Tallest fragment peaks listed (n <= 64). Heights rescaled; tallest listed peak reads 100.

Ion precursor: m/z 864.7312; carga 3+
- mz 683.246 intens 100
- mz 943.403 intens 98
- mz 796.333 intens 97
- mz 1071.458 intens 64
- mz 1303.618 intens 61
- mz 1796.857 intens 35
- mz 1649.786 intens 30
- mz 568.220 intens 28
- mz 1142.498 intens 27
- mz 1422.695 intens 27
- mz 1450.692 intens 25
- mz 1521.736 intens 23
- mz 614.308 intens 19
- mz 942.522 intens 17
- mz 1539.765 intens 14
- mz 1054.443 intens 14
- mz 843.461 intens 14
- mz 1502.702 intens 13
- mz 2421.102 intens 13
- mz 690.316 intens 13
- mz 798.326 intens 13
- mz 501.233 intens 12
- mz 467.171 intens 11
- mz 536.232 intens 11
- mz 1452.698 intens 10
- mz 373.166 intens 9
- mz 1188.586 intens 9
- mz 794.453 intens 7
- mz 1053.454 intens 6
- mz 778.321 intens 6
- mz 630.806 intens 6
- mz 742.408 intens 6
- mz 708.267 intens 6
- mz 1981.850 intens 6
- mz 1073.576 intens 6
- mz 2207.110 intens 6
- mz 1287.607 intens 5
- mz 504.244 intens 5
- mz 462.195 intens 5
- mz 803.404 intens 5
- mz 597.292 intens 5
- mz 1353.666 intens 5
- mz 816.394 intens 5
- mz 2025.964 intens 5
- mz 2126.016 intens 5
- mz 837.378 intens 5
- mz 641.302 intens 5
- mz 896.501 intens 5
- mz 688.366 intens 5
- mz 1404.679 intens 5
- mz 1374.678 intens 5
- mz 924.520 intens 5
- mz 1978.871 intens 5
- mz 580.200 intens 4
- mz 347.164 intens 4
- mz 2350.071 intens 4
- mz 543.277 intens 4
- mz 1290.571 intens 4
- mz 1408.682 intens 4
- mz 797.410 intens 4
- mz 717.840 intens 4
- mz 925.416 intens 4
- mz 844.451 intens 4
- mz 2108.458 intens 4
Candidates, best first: {"ATAEQLKTVMDDFAQFLDTC[Carbamidomethyl]C[Carbamidomethyl]K": "very strong, 99%"}
Mods: carbamidomethylation on C20 and carbamidomethylation on C21
Elemental formula: C110H174N28O38S3
Monoisotopic mass: 2591.1706 Da
Precursor mass error: +0.5 ppm
Organism: Mus musculus
Explained peaks: b4 (373.166), int(DFAQ) (462.195), y3 (467.171), b5 (501.233), int(QFLD) (504.244), y8(2+) (536.232), y4 (568.220), b6-NH3 (597.292), b6 (614.308), y5 (683.246), b7 (742.408), y6-H2O (778.321), y6 (796.333), b15-H2O(2+) (816.394), b8 (843.461), b9-H2O (924.520), b9 (942.522), y7 (943.403), y8-H2O (1053.454), y8-NH3 (1054.443), y8 (1071.458), b10 (1073.576), y9 (1142.498), b11 (1188.586), b12 (1303.618), a13 (1422.695), b13 (1450.692), b14 (1521.736), b15 (1649.786), b16 (1796.857), y16 (1978.871), b19 (2126.016)

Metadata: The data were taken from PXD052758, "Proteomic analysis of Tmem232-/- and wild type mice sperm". The origin of the sample is Mus musculus. Recorded for this sample: material: sperm from caudal epididymis; time: 8 weeks old; multiplexed genotypes: Tmem232 knockout and wild type. Protein digestion was performed with trypsin. Mass spectrometer: timsTOF Pro. The peak lists were processed by MaxQuant, which moves fragments of known charge to their 1+ m/z.